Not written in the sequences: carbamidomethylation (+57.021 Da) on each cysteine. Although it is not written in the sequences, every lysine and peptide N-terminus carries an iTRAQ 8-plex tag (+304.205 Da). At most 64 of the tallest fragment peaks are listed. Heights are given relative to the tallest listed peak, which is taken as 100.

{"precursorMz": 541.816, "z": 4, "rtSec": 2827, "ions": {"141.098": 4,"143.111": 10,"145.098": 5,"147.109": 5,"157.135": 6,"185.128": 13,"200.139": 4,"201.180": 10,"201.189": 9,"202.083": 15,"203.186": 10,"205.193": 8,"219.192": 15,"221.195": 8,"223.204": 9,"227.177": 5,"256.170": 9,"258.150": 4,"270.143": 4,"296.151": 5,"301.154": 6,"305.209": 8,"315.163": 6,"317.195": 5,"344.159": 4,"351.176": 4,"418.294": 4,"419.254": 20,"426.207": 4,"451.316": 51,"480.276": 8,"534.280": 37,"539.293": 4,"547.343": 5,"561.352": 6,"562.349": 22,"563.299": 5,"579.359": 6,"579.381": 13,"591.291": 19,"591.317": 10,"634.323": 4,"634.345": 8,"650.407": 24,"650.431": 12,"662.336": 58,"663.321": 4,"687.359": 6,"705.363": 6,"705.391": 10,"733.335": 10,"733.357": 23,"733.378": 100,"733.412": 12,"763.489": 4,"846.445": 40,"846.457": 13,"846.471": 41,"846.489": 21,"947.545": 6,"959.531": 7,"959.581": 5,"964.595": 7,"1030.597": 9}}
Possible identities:
1) NDGAAILAAVSNIAQK (prob. 99%)
Chemical formula: C80[13C]14H162N26[15N]2O29; Cleavages seen: 11 of 15; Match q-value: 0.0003; From protein: NADH-ubiquinone oxidoreductase 75 kDa subunit, mitochondrial (NDUFS1, A0ABI7ZB33); Organism: Felis catus; Precursor neutral mass: 2163.235 Da; Order not shown by the fragments: G3-A4, A9-N12
Assigned peaks:
y1 +K: 451.316
y2 +Q: 579.381
y3 +A: 650.407
y4 +I: 763.489
b1 +N: 419.254
b2 +D: 534.280
b4 +GA: 662.336
b5 +A: 733.378
b6 +I: 846.457
b7 +L: 959.531
b8 +A: 1030.597
y2-NH3: 562.349
y3-NH3²⁺: 317.195
y6-NH3: 947.545
a3: 563.299
a4: 634.345
AI-CO internal: 157.135
AI internal: 185.128
SN internal: 202.083
IL internal: 227.177
SNI internal: 315.163
cleaved tag: 305.209

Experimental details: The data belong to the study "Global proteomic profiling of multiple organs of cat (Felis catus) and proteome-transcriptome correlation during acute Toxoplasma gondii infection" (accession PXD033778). The sample originates from Felis catus. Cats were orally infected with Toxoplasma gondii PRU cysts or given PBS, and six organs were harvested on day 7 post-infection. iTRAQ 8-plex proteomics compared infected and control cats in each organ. Conditions of this sample: time: 7 days post-infection. enzyme=trypsin. MS/MS acquired on TripleTOF 5600.